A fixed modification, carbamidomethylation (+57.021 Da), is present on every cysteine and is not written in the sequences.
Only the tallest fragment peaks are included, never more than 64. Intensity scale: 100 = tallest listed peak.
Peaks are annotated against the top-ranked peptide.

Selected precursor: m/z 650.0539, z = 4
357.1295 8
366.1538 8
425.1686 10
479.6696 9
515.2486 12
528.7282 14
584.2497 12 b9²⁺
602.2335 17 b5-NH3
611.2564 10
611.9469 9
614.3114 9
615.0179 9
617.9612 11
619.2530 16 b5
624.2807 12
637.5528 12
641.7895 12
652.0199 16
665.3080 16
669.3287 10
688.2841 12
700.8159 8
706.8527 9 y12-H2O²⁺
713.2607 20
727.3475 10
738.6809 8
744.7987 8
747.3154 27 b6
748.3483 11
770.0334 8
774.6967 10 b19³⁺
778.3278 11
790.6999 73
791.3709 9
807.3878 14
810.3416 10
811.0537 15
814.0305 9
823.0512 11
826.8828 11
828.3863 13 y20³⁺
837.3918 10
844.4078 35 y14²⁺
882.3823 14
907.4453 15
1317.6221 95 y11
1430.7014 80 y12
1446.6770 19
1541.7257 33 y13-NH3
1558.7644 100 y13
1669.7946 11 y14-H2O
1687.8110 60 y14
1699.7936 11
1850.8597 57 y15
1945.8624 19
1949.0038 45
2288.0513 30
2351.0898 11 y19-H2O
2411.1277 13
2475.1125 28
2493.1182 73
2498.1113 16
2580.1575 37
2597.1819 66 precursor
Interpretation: NNM[Oxidation]RSQYEQLAEQNRKDAEAW
Chance of being right: 0.90
Formula: C107H165N35O39S
Matched intensity: 46%
Species: Homo sapiens
Neutral mass: 2596.186 Da

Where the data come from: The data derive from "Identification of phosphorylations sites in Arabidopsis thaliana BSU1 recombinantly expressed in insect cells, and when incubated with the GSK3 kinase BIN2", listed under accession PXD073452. Organism: Arabidopsis thaliana. Proteolysis: chymotrypsin.